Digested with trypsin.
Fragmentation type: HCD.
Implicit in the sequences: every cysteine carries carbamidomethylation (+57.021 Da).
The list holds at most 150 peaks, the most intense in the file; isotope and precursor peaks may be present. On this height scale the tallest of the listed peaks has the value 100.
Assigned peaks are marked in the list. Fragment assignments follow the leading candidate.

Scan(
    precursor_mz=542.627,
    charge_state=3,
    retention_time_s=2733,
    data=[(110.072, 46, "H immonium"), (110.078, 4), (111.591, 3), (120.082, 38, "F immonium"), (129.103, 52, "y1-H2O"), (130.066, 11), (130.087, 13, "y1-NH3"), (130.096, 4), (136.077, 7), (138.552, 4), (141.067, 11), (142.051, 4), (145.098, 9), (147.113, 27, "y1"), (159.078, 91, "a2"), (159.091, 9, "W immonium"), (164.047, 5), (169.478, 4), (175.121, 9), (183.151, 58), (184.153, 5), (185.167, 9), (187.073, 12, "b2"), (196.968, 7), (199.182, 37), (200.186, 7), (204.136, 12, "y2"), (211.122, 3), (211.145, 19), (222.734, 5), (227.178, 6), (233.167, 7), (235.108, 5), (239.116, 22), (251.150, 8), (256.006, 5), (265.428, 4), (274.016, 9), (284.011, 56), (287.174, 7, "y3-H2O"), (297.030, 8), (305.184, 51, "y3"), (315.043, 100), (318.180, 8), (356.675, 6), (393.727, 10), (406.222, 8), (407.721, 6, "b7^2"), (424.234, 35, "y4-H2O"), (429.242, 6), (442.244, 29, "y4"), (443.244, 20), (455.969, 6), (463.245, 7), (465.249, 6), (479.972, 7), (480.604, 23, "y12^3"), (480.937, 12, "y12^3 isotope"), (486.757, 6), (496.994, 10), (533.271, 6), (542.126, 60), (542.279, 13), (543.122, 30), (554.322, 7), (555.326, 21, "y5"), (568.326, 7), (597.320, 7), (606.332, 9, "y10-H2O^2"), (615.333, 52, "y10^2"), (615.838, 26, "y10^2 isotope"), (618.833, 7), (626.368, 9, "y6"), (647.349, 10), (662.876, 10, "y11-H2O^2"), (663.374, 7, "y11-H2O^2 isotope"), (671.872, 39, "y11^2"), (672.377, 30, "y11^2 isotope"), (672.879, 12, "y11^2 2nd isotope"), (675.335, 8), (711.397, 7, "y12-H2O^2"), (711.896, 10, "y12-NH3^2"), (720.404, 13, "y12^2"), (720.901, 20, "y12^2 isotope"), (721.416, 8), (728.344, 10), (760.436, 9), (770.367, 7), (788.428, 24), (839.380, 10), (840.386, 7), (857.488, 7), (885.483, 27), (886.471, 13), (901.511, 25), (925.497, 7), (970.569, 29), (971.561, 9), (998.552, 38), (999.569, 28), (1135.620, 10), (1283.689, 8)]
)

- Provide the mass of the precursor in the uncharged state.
  1624.859 Da; that is (m/z − 1.00728) times 3.

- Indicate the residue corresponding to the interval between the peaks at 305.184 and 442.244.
  Observed difference: 137.060. Matching residue: histidine (H). Residue mass: 137.059.

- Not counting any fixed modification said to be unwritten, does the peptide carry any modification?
  Modifications to report: none.

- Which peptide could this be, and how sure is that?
  DAPLFRNWAIHTGK (0.99)